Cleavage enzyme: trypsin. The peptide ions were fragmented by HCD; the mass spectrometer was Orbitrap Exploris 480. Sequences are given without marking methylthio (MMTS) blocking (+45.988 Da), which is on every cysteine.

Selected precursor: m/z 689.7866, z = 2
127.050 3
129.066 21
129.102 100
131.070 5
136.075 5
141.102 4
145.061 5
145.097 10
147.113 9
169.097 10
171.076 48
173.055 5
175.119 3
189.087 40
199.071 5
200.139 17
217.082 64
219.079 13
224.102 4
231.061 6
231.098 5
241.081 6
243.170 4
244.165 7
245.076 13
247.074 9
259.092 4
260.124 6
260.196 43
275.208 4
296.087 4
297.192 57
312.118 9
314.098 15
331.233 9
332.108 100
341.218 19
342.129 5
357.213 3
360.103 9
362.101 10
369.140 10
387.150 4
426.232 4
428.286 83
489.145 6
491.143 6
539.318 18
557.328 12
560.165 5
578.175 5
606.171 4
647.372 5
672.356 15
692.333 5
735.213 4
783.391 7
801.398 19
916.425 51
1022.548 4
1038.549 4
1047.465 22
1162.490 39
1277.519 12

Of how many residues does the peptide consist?
A total of 12 residues.

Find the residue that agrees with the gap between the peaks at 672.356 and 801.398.
Between the peaks lies a gap of 129.042, matching glutamate (E), for which the residue mass is 129.043.

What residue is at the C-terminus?
Leucine or isoleucine (L/I).

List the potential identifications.
1) TDDMDEDEPAKL, 99%

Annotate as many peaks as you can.
260.20 is y_2, 331.23 is y_3, 428.29 is y_4, 557.33 is y_5, 672.36 is y_6, 801.40 is y_7, 916.43 is y_8, 1047.47 is y_9, 1162.49 is y_10, 1277.52 is y_11, 217.08 is b_2, 332.11 is b_3, 578.18 is b_5, 243.17 is y_2-NH3, 539.32 is y_5-H2O, 783.39 is y_7-H2O, 199.07 is b_2-H2O, 314.10 is b_3-H2O, 560.17 is b_5-H2O, 189.09 is a_2, 141.10 is internal PA-CO, 169.10 is internal PA, 200.14 is internal AK, 219.08 is internal DM-CO, 231.06 is internal DD, 245.08 is internal DE, 247.07 is internal DM, 297.19 is internal PAK, 342.13 is internal DEP, 360.10 is internal DED, 362.10 is internal DDM, 426.23 is internal EPAK, 489.15 is internal DEDE, 491.14 is internal DMDE

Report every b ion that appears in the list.
b2, b3 and b5.

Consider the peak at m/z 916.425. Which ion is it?
For m/z 916.425, the assignment is y_8: the last 8 residues (DEDEPAKL), charge 1+.

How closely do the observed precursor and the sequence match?
Calculated m/z 689.7876 implies an error of -1.4 ppm.

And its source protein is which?
Nucleolar protein 56 (AXG93_2415s1090, A0A176VUP9), residues 480 to 491.